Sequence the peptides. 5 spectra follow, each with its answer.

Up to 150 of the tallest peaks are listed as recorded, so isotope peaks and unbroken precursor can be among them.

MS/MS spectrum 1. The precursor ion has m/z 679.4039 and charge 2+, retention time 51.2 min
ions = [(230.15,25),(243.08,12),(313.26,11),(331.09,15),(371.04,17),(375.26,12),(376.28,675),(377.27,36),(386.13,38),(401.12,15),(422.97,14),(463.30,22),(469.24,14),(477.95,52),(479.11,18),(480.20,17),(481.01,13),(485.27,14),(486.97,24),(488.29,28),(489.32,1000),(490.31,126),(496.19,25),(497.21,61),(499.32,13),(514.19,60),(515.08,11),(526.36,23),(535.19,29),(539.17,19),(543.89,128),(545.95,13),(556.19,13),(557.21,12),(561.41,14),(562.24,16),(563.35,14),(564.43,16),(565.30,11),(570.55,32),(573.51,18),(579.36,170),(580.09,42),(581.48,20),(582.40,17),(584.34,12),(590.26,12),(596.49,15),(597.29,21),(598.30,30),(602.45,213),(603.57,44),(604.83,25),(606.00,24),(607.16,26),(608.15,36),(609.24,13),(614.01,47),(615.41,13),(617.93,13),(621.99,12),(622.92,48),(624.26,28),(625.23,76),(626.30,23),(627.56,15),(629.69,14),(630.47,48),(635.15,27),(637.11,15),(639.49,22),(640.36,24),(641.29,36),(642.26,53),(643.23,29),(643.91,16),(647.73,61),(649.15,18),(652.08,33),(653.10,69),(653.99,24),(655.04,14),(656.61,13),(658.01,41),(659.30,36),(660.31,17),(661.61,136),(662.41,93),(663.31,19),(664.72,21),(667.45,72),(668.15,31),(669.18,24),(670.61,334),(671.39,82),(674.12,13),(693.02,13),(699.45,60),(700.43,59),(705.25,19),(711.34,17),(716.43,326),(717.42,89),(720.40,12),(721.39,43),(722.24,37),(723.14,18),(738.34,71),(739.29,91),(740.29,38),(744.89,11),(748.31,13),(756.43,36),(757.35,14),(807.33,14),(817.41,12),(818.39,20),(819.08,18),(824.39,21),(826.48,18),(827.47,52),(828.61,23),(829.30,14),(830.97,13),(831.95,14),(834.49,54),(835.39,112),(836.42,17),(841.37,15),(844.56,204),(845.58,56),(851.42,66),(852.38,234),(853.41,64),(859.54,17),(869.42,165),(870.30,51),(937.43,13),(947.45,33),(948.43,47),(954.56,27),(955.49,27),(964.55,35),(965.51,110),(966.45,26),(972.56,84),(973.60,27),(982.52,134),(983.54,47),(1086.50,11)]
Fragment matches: y1 at 376.28, y2 at 489.32, y3 at 602.45, y4 at 716.43, y5 at 844.56, y6 at 972.56, y7 2+ at 543.89, y8 2+ at 579.36, b4 at 386.13, b5 at 514.19, b6 at 642.26, b7 at 756.43, b8 at 869.42, b9 at 982.52, y4-NH3 at 699.45, y5-NH3 at 827.47, b5-H2O at 496.19, b5-NH3 at 497.21, b6-H2O at 624.26, b6-NH3 at 625.23, b7-H2O at 738.34, b7-NH3 at 739.29, b8-H2O at 851.42, b8-NH3 at 852.38, b9-H2O at 964.55, b9-NH3 at 965.51, parent-H2O 2+ at 670.61, y1 M+1 at 377.27, y2 M+1 at 490.31, b5 M+1 at 515.08, y3 M+1 at 603.57, b6-NH3 M+1 at 626.30, b6 M+1 at 643.23, y4 M+1 at 717.42, b7-NH3 M+1 at 740.29, b7 M+1 at 757.35, y5-NH3 M+1 at 828.61, y5 M+1 at 845.58, b8-NH3 M+1 at 853.41, b8 M+1 at 870.30, b9-NH3 M+1 at 966.45, y6 M+1 at 973.60, b9 M+1 at 983.54
Likeliest peptide: LSANQQNILK(+229.16) [very strong]
Calculated mass: 1356.7928 Da
From protein: Transmembrane protein 33 (TMEM33, P57088)
Residues the ladder does not order: L1-S2

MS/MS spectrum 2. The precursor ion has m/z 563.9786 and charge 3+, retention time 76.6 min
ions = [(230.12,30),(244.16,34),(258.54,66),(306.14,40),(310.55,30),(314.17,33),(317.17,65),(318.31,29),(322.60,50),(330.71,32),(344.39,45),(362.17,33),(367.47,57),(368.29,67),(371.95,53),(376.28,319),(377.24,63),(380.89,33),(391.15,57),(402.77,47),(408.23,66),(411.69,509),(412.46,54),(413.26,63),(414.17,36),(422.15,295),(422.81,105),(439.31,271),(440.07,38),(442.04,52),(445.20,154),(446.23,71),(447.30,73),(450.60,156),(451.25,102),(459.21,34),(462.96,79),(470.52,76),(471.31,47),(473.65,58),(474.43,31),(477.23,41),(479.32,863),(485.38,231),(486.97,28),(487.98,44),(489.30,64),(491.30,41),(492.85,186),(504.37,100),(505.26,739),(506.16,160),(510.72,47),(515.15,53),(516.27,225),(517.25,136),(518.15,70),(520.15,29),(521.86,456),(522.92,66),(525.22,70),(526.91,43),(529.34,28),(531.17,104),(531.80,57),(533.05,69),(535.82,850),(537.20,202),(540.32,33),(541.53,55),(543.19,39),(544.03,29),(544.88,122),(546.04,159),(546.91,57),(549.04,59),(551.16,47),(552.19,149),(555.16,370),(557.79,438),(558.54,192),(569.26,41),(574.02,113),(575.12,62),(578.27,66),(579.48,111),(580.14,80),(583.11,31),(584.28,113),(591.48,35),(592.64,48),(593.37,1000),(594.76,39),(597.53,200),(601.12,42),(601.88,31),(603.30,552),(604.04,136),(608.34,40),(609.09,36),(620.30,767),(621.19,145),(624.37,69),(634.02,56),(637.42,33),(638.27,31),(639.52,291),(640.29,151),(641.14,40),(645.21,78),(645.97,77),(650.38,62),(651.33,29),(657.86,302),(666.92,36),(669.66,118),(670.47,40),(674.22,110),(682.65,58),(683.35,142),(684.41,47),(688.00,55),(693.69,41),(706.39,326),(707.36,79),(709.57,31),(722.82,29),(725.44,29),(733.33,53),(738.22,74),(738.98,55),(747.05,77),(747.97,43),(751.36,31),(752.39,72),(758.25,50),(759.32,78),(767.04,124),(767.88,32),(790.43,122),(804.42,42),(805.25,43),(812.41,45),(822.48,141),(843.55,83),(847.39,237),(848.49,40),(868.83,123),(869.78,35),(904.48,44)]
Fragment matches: y1 at 376.28, y2 at 505.26, y3 at 620.30, y5 at 790.43, y6 at 847.39, y7 2+ at 492.85, y10 2+ at 674.22, b4 at 706.39, b5 at 843.55, b5 2+ at 422.15, b7 2+ at 479.32, b8 2+ at 535.82, b9 2+ at 593.37, b10 2+ at 657.86, y3-NH3 at 603.30, b9-H2O 2+ at 584.28, y1 M+1 at 377.24, y2 M+1 at 506.16, y3 M+1 at 621.19, b4 M+1 at 707.36, y6 M+1 at 848.49
Likeliest peptide: (+229.16)-LFTDHGGLN(+0.98)EK(+229.16) [very strong]
Calculated mass: 1688.9139 Da
From protein: Paired mesoderm homeobox protein 2B (PHOX2B, Q99453)
Residues the ladder does not order: F2-D4

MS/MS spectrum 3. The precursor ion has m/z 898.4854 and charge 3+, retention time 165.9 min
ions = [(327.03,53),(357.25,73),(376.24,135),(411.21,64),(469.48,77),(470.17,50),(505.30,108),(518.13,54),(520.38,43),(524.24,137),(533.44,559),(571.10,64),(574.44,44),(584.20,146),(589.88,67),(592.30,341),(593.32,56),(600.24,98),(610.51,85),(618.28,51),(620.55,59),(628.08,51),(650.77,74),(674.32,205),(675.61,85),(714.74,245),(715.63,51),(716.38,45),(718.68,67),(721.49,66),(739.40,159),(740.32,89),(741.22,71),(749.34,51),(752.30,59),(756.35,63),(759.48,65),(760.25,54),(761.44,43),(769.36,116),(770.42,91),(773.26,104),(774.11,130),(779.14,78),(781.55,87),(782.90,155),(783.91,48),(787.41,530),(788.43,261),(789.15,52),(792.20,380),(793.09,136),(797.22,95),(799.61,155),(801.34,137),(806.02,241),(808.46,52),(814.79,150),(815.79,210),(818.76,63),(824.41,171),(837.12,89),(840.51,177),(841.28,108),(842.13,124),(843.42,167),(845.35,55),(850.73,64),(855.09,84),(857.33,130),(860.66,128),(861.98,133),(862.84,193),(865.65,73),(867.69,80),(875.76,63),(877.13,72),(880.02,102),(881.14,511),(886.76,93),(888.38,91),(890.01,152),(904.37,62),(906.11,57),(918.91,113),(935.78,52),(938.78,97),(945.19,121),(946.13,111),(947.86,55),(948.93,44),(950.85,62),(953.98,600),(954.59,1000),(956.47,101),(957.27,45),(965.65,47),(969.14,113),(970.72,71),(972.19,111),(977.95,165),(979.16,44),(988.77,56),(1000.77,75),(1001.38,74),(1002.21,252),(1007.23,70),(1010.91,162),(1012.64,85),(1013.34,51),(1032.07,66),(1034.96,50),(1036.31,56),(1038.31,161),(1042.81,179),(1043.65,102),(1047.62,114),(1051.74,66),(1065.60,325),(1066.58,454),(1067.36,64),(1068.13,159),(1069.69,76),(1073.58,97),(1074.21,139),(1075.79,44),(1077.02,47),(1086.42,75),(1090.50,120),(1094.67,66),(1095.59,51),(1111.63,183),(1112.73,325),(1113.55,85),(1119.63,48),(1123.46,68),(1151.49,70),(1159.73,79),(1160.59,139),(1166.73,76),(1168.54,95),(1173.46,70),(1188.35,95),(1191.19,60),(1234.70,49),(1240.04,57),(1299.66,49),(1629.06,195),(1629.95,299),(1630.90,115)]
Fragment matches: y1 at 376.24, y2 at 505.30, y3 at 592.30, y4 at 739.40, y5 at 840.51, y7 at 1065.60, y7 2+ at 533.44, y8 at 1166.73, y12 2+ at 792.20, y15 2+ at 953.98, y18 2+ at 1112.73, b3 at 357.25, b6 at 674.32, b7 at 787.41, b9 at 1012.64, b10 at 1111.63, b12 at 1299.66, b18 2+ at 977.95, y4-H2O at 721.49, b15-H2O 2+ at 806.02, b18-H2O 2+ at 969.14, y3 M+1 at 593.32, y4 M+1 at 740.32, b7 M+1 at 788.43
Likeliest peptide: IWGLGFLPQVSTDLTPQTFSEK(+229.16) [very strong]
Calculated mass: 2692.4315 Da
From protein: DnaJ homolog subfamily C member 10 (DNAJC10, Q8IXB1)
Residues the ladder does not order: I1-G3, G5-F6, P8-Q9, S11-T12, D13-L14, P16-Q17

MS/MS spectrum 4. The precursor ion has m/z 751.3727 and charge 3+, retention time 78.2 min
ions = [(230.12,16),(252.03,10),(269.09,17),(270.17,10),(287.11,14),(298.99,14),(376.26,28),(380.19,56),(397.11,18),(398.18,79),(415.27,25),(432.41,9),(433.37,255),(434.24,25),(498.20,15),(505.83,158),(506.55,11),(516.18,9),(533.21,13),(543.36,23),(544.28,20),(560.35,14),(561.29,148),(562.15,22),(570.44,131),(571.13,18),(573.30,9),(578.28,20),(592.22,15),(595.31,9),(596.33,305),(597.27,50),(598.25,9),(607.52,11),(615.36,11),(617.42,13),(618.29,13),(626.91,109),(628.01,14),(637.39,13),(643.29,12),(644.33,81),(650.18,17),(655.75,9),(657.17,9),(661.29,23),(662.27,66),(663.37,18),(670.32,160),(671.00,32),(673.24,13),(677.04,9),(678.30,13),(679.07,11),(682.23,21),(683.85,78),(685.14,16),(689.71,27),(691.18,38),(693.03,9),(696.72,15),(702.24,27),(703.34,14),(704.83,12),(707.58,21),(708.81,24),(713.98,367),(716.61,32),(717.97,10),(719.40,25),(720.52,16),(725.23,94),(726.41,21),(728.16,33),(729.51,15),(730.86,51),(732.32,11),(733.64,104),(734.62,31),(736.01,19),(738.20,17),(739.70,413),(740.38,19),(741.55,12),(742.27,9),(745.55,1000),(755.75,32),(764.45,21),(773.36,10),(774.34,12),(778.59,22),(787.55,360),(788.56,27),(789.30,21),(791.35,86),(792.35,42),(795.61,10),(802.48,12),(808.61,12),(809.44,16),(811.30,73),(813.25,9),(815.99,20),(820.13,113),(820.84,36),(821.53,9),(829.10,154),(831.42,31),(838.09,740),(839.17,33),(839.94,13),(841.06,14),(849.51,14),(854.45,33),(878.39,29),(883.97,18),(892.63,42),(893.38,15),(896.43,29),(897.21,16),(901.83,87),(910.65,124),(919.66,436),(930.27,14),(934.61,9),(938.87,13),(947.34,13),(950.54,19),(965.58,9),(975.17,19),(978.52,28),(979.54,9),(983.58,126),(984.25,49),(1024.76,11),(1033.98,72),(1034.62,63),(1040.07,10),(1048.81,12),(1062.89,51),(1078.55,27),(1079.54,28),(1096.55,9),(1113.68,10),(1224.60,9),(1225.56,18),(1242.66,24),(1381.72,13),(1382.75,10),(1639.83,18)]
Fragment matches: y1 at 376.26, y2 at 433.37, y3 at 596.33, y4 at 725.23, y5 at 854.45, y6 2+ at 505.83, y7 2+ at 570.44, y8 2+ at 626.91, y9 2+ at 670.32, y10 2+ at 713.98, y11 2+ at 787.55, y12 2+ at 838.09, y13 2+ at 919.66, y14 2+ at 983.58, y15 2+ at 1033.98, b11 at 1242.66, b13 2+ at 764.45, b4-NH3 at 398.18, b5-NH3 at 561.29, b6-NH3 at 662.27, b14-H2O 2+ at 820.13, b14 2+ or y12-H2O 2+ at 829.10, b15-NH3 2+ or b15-H2O 2+ at 901.83, b15 2+ or y13-H2O 2+ at 910.65, parent-H2O 3+ at 745.55, y2 M+1 at 434.24, b5-NH3 M+1 at 562.15, y3 M+1 at 597.27, b6-NH3 M+1 at 663.37, y4 M+1 at 726.41
Likeliest peptide: QGTQYTFSSIEREEYGK(+229.16) [very strong]
Calculated mass: 2251.0960 Da
From protein: FACT complex subunit SSRP1 (SSRP1, Q08945)
Residues the ladder does not order: Q1-G2

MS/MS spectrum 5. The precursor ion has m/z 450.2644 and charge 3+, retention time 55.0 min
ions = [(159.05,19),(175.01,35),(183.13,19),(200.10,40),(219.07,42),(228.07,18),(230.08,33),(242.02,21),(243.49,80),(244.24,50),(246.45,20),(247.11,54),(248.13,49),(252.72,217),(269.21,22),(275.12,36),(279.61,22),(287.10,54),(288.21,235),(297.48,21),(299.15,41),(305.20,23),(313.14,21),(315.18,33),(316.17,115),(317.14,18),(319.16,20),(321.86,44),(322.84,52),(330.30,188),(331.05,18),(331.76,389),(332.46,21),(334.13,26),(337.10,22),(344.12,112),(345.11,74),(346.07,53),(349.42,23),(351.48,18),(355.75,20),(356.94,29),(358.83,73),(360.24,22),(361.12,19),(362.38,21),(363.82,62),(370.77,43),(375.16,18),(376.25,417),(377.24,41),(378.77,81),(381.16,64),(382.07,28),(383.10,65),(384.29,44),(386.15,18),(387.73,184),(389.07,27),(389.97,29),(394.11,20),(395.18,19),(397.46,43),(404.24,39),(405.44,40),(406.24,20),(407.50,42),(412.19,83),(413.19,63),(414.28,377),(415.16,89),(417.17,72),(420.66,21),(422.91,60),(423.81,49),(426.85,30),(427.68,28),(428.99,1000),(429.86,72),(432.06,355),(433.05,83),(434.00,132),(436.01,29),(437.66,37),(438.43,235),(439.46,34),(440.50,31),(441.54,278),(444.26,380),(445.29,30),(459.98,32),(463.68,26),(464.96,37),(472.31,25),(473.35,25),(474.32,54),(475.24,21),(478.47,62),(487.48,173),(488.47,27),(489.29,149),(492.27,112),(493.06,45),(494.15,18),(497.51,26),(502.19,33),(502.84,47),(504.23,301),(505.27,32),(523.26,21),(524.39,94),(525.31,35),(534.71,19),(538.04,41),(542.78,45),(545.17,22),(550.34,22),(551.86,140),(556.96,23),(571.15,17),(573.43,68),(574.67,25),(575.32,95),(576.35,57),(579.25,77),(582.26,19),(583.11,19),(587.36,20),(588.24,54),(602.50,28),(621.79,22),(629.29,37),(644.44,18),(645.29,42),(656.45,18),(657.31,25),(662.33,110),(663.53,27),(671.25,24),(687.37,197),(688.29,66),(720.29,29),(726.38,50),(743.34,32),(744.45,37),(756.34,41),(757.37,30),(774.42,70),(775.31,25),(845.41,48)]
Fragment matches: y1 at 376.25, y2 at 504.23, y2 2+ at 252.72, y3 at 575.32, y3 2+ at 288.21, y4 at 662.33, y4 2+ at 331.76, y6 2+ at 438.43, y8 2+ at 551.86, b2 at 247.11, b4 at 474.32, b5 at 588.24, b6 at 687.37, b6 2+ at 344.12, b7 at 774.42, b7 2+ at 387.73, b8 at 845.41, b9 2+ at 487.48, b7-H2O 2+ at 378.77, b8-H2O 2+ at 414.28, parent-H2O 3+ at 444.26, y1 M+1 at 377.24, b4 M+1 at 475.24, y2 M+1 at 505.27, b6 M+1 at 688.29, b7 M+1 at 775.31
Likeliest peptide: FVVQNVSAQK(+229.16) [very strong]
Calculated mass: 1347.7713 Da
From protein: Heat shock protein 105 kDa (HSPH1, Q92598)
Residues the ladder does not order: F1-V2, V3-Q4

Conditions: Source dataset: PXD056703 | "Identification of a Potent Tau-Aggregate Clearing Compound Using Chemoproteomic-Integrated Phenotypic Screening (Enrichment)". The sample material stems from Homo sapiens. The sample: strain: SH-SY5Y; material: cell lysate; extract: streptavidin enrichment of probe-labelled proteins. The peptides result from digestion with trypsin. The fragmentation method was CID, and the measurements were made on Orbitrap Fusion Lumos. Fragment masses are of low resolution, good to about 0.5 m/z.